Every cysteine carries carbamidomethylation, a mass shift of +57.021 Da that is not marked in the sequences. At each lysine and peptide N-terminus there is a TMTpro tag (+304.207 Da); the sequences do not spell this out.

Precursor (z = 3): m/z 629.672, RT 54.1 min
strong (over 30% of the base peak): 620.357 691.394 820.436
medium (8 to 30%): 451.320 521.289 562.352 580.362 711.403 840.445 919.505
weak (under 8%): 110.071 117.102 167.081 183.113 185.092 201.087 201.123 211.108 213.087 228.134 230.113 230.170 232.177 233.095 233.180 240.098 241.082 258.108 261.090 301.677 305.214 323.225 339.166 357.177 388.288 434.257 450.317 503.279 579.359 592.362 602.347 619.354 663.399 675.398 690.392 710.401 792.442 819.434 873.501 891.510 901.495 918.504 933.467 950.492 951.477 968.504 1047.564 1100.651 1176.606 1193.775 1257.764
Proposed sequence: ESVAEVQEMEK
How sure: firm, 99%
Molecular formula: C68[13C]14H137N15[15N]4O28S
Theoretical neutral mass: 1885.9952 Da
Intensity explained: 89%
Observed mass: 1885.994 Da
Stretches of unproven order: none
Annotated peaks: 820.44: b(5); 691.39: b(4); 620.36: b(3); 580.36: y(2); 451.32: y(1); 711.40: y(3); 919.51: b(6); 840.45: y(4); 521.29: b(2); 562.35: y(2)-18; 201.09: AE internal; 792.44: a(5); 258.11: QE internal; 228.13: VQ internal; 434.26: b(1); 951.48: y(5)-17; 968.50: y(5); 1176.61: b(8); 592.36: a(3); 950.49: y(5)-18; 1047.56: b(7); 602.35: b(3)-18; 305.21: whole tag; 357.18: EVQ internal; 891.51: a(6); 233.10: EM-28 internal; 503.28: b(2)-18; 240.10: QE-18 internal; 230.11: QE-28 internal; 261.09: EM internal; 663.40: a(4); 339.17: EVQ-18 internal; 901.50: b(6)-18

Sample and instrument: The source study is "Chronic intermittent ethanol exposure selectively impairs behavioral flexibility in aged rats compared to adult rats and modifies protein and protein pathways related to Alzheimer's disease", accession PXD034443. Derived from Rattus norvegicus. Recorded for this sample: material: hippocampus; time: aged (70 weeks old at start); tmt mix: ethanol gavage and water gavage rats; fraction: 12. Peptides were generated by digestion with trypsin. Acquired on Q Exactive HF.